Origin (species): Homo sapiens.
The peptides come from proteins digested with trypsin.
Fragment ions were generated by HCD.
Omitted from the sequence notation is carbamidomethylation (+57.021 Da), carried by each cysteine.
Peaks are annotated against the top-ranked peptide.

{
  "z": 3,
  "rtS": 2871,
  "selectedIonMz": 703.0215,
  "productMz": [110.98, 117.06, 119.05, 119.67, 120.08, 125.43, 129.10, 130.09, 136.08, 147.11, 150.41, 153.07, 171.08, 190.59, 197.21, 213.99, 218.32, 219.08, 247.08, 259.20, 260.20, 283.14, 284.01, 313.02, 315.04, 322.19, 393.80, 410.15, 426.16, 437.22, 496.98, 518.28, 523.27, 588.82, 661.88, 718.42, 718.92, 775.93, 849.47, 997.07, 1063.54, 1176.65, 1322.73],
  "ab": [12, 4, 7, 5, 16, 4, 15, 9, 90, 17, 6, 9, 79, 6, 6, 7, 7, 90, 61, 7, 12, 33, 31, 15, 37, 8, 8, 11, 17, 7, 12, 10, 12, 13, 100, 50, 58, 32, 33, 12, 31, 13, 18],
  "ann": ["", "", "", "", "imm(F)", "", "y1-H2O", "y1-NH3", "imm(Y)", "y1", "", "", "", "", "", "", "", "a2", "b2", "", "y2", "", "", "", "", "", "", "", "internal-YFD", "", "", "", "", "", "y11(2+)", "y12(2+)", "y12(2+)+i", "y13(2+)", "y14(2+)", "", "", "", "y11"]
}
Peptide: DMYFDIPLEHRETSIIK [high, 90%]
Chemical formula: C95H147N23O29S | Calculated mass: 2106.0456 Da | Precursor error: -1.4 ppm | Explained intensity: 60% | Measured neutral mass: 2106.043 Da | Order taken from the database: D1-M2, P7-I15